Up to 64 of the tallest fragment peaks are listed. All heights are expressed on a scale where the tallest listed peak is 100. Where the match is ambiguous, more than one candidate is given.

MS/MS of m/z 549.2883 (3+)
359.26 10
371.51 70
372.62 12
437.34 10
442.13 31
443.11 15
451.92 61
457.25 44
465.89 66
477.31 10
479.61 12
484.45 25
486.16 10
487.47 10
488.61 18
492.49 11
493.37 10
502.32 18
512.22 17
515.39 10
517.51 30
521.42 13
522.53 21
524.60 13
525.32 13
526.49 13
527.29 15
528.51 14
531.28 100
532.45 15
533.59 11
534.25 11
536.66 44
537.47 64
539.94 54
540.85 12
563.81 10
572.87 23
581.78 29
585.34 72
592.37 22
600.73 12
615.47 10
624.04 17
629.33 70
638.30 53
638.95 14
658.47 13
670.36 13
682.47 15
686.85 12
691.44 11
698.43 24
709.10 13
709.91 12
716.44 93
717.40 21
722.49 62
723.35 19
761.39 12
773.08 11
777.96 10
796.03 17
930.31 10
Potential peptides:
1) GDNLRNPYMTLPVR | 0.99
Mods: none; Molecular formula: C71H116N22O21S; Precursor error: +1.5 ppm; Share of listed intensity explained: 36%; Taxon: Bemisia tabaci; Observed mass: 1644.843 Da
Peak identities: 371.51 (y3); 372.62 (y3 isotope); 465.89 (b8 2+); 484.45 (y4); 531.28 (b9 2+); 581.78 (b10 2+); 585.34 (y5); 624.04 (y10 2+); 638.30 (b11 2+); 670.36 (b6); 686.85 (b12 2+); 716.44 (y6); 717.40 (y6 isotope)

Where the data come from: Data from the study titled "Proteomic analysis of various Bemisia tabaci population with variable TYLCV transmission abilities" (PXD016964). Source organism: Bemisia tabaci. Conditions of this sample: material: whole adult insects; medium: cotton seedlings. The protease here was trypsin. Note that the instrument was LTQ Orbitrap Velos. MS2 resolution: low (0.5 m/z tolerance).